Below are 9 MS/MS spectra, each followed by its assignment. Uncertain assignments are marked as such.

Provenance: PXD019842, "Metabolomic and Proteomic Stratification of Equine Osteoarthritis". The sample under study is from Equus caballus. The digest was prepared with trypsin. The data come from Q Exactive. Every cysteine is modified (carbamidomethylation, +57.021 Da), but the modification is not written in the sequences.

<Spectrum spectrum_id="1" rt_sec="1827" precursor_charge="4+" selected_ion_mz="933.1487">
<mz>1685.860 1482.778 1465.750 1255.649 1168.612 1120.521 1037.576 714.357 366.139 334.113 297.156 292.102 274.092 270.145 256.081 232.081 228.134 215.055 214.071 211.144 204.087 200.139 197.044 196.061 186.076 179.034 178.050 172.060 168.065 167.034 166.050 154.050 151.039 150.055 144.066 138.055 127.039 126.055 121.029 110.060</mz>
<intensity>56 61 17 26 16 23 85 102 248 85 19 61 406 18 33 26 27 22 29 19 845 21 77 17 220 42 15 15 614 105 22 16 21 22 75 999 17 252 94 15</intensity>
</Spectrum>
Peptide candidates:
  N(+2245.80)LSMPLLPADFHK selected as M+1	90%
Modifications: an N-glycan of composition HexNAc5Hex4NeuAc2 on N1
Fragment ions: [(138.055, "ox HexNAc fragment"), (204.087, "ox HexNAc"), (168.065, "ox HexNAc-2H2O"), (274.092, "ox NeuAc-H2O"), (366.139, "ox HexHexNAc"), (186.076, "ox HexNAc-H2O"), (714.357, "y6"), (1037.576, "y9"), (144.066, "ox HexNAc fragment"), (1482.778, "Y0"), (292.102, "ox NeuAc"), (1685.860, "Y1"), (228.134, "b2"), (1255.649, "y11"), (200.139, "a2"), (297.156, "b3-H2O"), (211.144, "int PL"), (1168.612, "y10")]

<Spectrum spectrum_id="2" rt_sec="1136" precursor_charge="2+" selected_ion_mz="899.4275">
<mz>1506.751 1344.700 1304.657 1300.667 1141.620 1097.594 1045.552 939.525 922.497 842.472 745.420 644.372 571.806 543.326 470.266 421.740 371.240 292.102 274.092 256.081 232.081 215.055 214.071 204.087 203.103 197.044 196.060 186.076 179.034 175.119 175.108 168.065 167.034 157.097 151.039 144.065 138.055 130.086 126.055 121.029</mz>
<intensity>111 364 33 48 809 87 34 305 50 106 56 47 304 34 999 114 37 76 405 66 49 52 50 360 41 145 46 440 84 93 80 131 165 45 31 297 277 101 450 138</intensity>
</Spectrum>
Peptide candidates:
  TTPPTTATPVR and O-linked sugar of composition HexNAc1Hex1NeuAc1 (+656.228 Da), position not fixed by the fragments	90%
Fragment ions: [(470.266, "y9++"), (1141.620, "Y0"), (186.076, "ox HexNAc-H2O"), (274.092, "ox NeuAc-H2O"), (1344.700, "Y1"), (204.087, "ox HexNAc"), (939.525, "y9"), (144.065, "ox HexNAc fragment"), (138.055, "ox HexNAc fragment"), (168.065, "ox HexNAc-2H2O"), (421.740, "y8++"), (842.472, "y8"), (175.119, "y1"), (175.108, "a2"), (292.102, "ox NeuAc"), (745.420, "y7"), (922.497, "y9-NH3"), (644.372, "y6"), (203.103, "b2"), (371.240, "y3"), (543.326, "y5")]

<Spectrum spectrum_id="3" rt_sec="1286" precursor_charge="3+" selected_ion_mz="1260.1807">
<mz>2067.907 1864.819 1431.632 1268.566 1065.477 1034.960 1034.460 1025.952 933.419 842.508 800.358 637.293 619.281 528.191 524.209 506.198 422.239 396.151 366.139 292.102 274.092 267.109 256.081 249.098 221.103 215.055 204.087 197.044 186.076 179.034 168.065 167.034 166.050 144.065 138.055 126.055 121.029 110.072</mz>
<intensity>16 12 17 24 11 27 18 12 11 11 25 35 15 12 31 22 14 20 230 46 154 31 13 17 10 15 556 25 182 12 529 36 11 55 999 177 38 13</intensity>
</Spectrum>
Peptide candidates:
  EHEGAIYPDN(+1913.68)TTDFQK	90%
Modifications: an N-glycan of composition HexNAc4Hex5NeuAc1 on N10
Fragment ions: [(138.055, "ox HexNAc fragment"), (204.087, "ox HexNAc"), (168.065, "ox HexNAc-2H2O"), (366.139, "ox HexHexNAc"), (186.076, "ox HexNAc-H2O"), (274.092, "ox NeuAc-H2O"), (144.065, "ox HexNAc fragment"), (292.102, "ox NeuAc"), (637.293, "b6"), (267.109, "b2"), (524.209, "b5"), (1034.960, "Y1++ iso1"), (800.358, "b7"), (506.198, "b5-H2O"), (396.151, "b3"), (1034.460, "Y1++"), (249.098, "b2-H2O"), (2067.907, "Y1"), (619.281, "b6-H2O"), (422.239, "y3"), (110.072, "H immonium"), (1864.819, "Y0"), (528.191, "ox Hex2HexNAc"), (1065.477, "y9")]

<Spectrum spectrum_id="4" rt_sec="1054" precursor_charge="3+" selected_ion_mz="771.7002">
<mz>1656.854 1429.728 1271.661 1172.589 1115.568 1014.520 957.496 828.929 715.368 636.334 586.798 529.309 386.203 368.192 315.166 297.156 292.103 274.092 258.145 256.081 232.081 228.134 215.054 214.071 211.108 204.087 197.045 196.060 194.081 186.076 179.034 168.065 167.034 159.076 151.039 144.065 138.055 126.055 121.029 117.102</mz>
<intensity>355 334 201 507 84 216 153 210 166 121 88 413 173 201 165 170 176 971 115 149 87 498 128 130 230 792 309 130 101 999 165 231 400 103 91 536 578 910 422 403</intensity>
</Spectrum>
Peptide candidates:
  VQSAVGTGPTTEPREK + O-linked sugar of composition HexNAc1Hex1NeuAc1 (+656.228 Da) (site open)	90%
Fragment ions: [(186.076, "ox HexNAc-H2O"), (274.092, "ox NeuAc-H2O"), (204.087, "ox HexNAc"), (138.055, "ox HexNAc fragment"), (144.065, "ox HexNAc fragment"), (1172.589, "y11"), (228.134, "b2"), (529.309, "y4"), (1656.854, "Y0"), (1429.728, "y14"), (168.065, "ox HexNAc-2H2O"), (211.108, "b2-NH3"), (1014.520, "y9"), (828.929, "Y0++"), (1271.661, "y12"), (368.192, "b4-H2O"), (292.103, "ox NeuAc"), (386.203, "b4"), (297.156, "b3-H2O"), (715.368, "y14++"), (315.166, "b3"), (957.496, "y8"), (636.334, "y12++"), (258.145, "y2-H2O"), (159.076, "int SA"), (586.798, "y11++"), (1115.568, "y10")]

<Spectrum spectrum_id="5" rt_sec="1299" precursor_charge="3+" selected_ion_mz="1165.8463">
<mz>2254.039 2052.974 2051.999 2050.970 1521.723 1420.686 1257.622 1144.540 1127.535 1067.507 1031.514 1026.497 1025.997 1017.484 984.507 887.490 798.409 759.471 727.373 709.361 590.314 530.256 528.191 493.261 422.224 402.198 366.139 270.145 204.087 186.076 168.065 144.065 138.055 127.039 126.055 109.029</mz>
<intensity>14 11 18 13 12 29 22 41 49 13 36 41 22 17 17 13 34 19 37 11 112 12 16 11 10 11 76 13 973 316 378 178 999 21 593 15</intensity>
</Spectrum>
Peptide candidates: unidentified

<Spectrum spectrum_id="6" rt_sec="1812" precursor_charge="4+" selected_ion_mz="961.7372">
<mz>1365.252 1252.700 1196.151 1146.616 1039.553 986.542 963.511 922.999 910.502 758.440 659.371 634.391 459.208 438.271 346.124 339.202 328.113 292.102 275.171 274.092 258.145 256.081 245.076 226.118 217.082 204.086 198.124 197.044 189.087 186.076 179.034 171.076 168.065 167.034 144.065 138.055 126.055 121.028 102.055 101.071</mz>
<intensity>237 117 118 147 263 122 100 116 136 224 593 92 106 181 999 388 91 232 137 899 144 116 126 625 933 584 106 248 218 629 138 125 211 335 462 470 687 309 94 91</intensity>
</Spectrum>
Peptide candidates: unknown

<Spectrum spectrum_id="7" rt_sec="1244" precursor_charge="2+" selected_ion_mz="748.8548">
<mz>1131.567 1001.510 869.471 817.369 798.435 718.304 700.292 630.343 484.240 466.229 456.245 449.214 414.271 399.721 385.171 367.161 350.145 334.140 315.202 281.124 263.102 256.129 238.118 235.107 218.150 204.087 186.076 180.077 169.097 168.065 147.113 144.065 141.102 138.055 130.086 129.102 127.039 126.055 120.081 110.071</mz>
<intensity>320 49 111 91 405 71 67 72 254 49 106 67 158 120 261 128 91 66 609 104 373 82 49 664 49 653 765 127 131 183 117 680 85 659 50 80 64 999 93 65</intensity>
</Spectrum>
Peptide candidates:
  DFAPAS(+365.13)EVPAK	90%
Modifications: O-linked sugar of composition HexNAc1Hex1 on S6
Fragment ions: [(186.076, "ox HexNAc-H2O"), (144.065, "ox HexNAc fragment"), (235.107, "a2"), (138.055, "ox HexNAc fragment"), (204.087, "ox HexNAc"), (315.202, "y3"), (798.435, "y8"), (263.102, "b2"), (1131.567, "Y0"), (385.171, "int PASE"), (484.240, "int PASEV"), (168.065, "ox HexNAc-2H2O"), (414.271, "y4"), (169.097, "int AP"), (399.721, "y8++"), (147.113, "y1"), (869.471, "y9"), (120.081, "F immonium"), (817.369, "b8"), (141.102, "int AP-CO"), (256.129, "int PAS"), (129.102, "y1-H2O"), (630.343, "y6"), (718.304, "b7"), (700.292, "b7-H2O"), (334.140, "b3"), (130.086, "y1-NH3"), (218.150, "y2"), (238.118, "int PAS-H2O")]

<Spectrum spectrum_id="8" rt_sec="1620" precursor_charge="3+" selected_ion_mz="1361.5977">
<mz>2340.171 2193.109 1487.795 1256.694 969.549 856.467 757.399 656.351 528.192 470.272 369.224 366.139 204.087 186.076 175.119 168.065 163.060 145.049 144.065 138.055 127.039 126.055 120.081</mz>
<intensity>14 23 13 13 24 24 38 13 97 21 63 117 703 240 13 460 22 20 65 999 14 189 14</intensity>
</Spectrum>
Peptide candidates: not identified

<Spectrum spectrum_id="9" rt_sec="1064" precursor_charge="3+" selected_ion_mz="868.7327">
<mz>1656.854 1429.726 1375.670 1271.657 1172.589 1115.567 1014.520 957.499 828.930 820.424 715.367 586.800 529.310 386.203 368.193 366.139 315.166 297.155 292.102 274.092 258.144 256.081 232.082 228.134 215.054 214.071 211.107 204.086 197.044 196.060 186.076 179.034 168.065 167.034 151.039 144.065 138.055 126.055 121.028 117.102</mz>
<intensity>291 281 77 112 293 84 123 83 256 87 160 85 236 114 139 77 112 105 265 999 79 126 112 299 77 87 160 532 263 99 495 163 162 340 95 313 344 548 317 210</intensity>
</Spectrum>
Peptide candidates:
  VQSAVGTGPTTEPREK plus O-linked sugar of composition HexNAc1Hex1NeuAc2 (+947.323 Da), site not determined	90%
Fragment ions: [(274.092, "ox NeuAc-H2O"), (204.086, "ox HexNAc"), (186.076, "ox HexNAc-H2O"), (138.055, "ox HexNAc fragment"), (144.065, "ox HexNAc fragment"), (228.134, "b2"), (1172.589, "y11"), (1656.854, "Y0"), (1429.726, "y14"), (292.102, "ox NeuAc"), (828.930, "Y0++"), (529.310, "y4"), (168.065, "ox HexNAc-2H2O"), (211.107, "b2-NH3"), (715.367, "y14++"), (368.193, "b4-H2O"), (1014.520, "y9"), (386.203, "b4"), (315.166, "b3"), (1271.657, "y12"), (297.155, "b3-H2O"), (586.800, "y11++"), (1115.567, "y10"), (957.499, "y8"), (258.144, "y2-H2O"), (366.139, "ox HexHexNAc")]